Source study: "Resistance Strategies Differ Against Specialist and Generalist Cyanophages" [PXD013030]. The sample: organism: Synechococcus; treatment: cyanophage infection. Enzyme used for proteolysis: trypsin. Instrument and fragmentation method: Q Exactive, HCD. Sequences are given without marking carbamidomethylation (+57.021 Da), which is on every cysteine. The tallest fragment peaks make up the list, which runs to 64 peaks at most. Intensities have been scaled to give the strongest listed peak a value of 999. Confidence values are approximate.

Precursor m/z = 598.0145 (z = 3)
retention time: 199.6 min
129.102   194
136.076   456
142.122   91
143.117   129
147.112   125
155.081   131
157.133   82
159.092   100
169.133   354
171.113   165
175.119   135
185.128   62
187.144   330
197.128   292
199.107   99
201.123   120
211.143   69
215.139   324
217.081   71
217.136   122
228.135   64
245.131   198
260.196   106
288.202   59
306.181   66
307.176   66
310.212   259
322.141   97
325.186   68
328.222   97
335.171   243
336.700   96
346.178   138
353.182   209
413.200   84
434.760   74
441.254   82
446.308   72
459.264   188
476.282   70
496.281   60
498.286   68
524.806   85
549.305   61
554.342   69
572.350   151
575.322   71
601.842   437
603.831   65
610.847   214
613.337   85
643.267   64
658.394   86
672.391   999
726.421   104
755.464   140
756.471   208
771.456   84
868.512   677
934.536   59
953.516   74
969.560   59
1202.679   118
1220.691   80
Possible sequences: {"LTLMIPGPTPVPESVLK": "99%"}
PTMs: none
Formula: C83H142N18O23S
Monoisotopic mass: 1791.0216 Da
Precursor error: +0.0 ppm
Explained intensity: 67%
Order taken from the database: L1-T2, P6-G7, P12-V15
Ions assigned: y1 147.112, y2 260.196, y6 672.391, y6^2 336.700, y7 771.456, y8 868.512, y8^2 434.760, y9 969.560, y12 1220.691, y12^2 610.847, b2 215.139, b3 328.222, b4 459.264, b5 572.350, b7 726.421, y1-H2O 129.102, y9-H2O^2 476.282, y10-H2O^2 524.806, y12-H2O 1202.679, y12-H2O^2 601.842, b2-H2O 197.128, b3-H2O 310.212, b4-H2O 441.254, b5-H2O 554.342, a2 187.144, internal-PG 155.081, internal-PT-CO 171.113, internal-PT 199.107, internal-IP 211.143, internal-ES 217.081, internal-LM-CO 217.136, internal-LM 245.131, internal-TLM 346.178, internal-PGPT 353.182, internal-VPES 413.200, internal-PGPTPV 549.305